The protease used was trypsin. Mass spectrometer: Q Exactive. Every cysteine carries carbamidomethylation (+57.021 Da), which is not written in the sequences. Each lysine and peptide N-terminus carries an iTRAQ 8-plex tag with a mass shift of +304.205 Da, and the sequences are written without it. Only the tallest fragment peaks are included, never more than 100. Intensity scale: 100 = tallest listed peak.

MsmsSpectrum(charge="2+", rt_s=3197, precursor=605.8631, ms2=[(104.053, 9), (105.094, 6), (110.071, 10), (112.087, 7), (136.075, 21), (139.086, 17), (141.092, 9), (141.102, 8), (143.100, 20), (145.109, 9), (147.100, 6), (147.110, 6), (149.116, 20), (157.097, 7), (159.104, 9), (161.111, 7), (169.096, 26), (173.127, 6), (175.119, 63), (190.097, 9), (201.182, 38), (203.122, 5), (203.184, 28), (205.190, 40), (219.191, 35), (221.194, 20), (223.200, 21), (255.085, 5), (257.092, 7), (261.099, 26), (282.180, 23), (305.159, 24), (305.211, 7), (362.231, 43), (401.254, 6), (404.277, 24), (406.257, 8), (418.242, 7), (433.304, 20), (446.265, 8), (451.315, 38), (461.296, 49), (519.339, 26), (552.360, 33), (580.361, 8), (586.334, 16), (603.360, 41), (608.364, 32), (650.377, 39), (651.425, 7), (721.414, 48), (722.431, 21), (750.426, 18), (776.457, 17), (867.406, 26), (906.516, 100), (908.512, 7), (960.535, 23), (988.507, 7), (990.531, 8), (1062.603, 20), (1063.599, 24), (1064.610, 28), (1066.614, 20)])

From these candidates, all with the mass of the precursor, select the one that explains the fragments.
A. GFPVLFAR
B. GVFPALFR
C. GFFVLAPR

It's B: GVFPALFR.

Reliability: good, 95%
Annotated peaks:
112.087	immonium R-NH3
175.119	y1
282.180	internal-PAL
305.159	y2-NH3
305.211	cleaved tag
362.231	b1
418.242	y3-NH3
433.304	a2
461.296	b2
586.334	y5-NH3
603.360	y5
608.364	b3
750.426	y6
776.457	b5